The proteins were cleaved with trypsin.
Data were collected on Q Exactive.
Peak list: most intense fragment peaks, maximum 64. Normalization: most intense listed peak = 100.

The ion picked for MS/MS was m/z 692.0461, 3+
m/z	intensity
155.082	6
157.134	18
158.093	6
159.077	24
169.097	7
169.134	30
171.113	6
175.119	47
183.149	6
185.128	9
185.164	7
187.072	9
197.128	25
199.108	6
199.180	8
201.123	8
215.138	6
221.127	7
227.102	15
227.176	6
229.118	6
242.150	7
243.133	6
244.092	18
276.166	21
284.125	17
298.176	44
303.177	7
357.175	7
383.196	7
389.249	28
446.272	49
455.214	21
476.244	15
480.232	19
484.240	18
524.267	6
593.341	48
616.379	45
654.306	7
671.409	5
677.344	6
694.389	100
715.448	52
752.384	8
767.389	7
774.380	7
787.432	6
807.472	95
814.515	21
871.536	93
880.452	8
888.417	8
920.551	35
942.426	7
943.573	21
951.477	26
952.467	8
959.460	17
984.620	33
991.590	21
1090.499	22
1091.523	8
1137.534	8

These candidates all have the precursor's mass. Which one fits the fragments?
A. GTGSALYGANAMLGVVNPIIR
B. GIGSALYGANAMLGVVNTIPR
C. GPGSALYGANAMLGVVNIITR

Which one? C, GPGSALYGANAMLGVVNIITR. Count of matched b and y ions: 2 for A, 2 for B and 13 for C.

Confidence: 90%
Identified fragments:
| m/z | ion |
|---|---|
| 175.12 | y1 |
| 276.17 | y2 |
| 389.25 | y3 |
| 616.38 | y5 |
| 715.45 | y6 |
| 814.52 | y7 |
| 871.54 | y8 |
| 984.62 | y9 |
| 155.08 | b2 |
| 774.38 | b9 |
| 888.42 | b10 |
| 959.46 | b11 |
| 1090.50 | b12 |
| 158.09 | y1-NH3 |
| 787.43 | y15-H2O²⁺ |
| 942.43 | b11-NH3 |